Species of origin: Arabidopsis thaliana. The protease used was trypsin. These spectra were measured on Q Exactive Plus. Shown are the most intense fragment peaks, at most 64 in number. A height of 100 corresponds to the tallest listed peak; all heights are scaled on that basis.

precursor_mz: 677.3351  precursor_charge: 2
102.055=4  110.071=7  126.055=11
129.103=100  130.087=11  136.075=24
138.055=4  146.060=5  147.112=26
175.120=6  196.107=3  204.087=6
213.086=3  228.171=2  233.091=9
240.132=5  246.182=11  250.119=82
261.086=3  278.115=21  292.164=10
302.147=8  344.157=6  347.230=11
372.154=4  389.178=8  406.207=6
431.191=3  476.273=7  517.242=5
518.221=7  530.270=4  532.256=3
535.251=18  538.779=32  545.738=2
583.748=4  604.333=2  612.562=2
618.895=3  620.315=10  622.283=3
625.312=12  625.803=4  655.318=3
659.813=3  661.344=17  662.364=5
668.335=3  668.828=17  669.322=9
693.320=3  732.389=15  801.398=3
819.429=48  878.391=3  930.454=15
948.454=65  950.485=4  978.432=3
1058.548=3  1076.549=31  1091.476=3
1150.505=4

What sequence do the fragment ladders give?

Precursor record: m/z 677.3351 | charge 2+ | neutral mass 1352.656 Da.

Start at 19.018 (water plus a proton) and follow the y series from the C-terminus:
y1 147.112: +128.094 = K
y2 246.182: +99.070 = V
y3 347.230: +101.048 = T
y4 476.273: +129.043 = E
y5 604.333: +128.060 = Q
y6 661.344: +57.011 = G
y7 732.389: +71.045 = A
y8 819.429: +87.040 = S
y9 948.454: +129.025 = E
y10 1076.549: +128.095 = K
Last y -> MH+ (whole peptide): 277.11 = a gap, perhaps N + Y

b fragments, read from the N-terminus, starting with one proton (1.007):
b2 278.115: +277.108 = a gap, perhaps N + Y
b3 406.207: +128.092 = K
b4 535.251: +129.044 = E
b5 622.283: +87.032 = S
b6 693.320: +71.037 = A
b8 878.391: +185.071 = a gap, perhaps A + N, or G + Q

Result: <gap 277.108>KESAGQETVK, incomplete where a mass is shown.

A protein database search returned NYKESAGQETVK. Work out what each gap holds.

NY weighs 277.106, for the gap of 277.108.
Calculated mass 1352.657 Da; observed 1352.656 Da.

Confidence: 0.99
Labelled peaks: y1 = 147.112, y2 = 246.182, y3 = 347.230, y4 = 476.273, y5 = 604.333, y6 = 661.344, y7 = 732.389, y8 = 819.429, y9 = 948.454, y10 = 1076.549, y10²⁺ = 538.779, y11²⁺ = 620.315, b2 = 278.115, b3 = 406.207, b4 = 535.251, b5 = 622.283, b6 = 693.320, b8 = 878.391, y1-H2O = 129.103, y1-NH3 = 130.087, y2-H2O = 228.171, y8-H2O = 801.398, y9-H2O = 930.454, y10-H2O = 1058.548, y10-NH3²⁺ = 530.270, b2-NH3 = 261.086, b3-NH3 = 389.178, b4-H2O = 517.242, b4-NH3 = 518.221, b8-NH3²⁺ = 431.191, b10-NH3 = 1091.476, b10-H2O²⁺ = 545.738, a2 = 250.119, prec-H2O²⁺ = 668.335, prec-NH3²⁺ = 668.828, int YK = 292.164, int SAGQ = 344.157, Imm-E = 102.055, Imm-Y = 136.075